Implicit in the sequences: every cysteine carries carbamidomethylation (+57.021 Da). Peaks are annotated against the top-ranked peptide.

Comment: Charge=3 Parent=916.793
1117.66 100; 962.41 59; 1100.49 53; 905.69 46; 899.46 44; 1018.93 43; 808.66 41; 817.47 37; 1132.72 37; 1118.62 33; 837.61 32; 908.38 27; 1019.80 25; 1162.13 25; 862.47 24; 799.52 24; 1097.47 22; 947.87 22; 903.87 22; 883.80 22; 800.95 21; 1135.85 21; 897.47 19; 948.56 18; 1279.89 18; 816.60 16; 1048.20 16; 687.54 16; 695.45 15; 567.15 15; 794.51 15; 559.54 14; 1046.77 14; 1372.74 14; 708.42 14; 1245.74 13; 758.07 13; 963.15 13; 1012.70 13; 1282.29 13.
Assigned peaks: no ion series assigned
Peptide: not identified
Measured neutral mass: 2747.357 Da

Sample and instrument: Species sampled: Arabidopsis thaliana. Digest: trypsin. The spectra were recorded on LTQ Orbitrap Velos. MS2 resolution: low (0.5 m/z tolerance).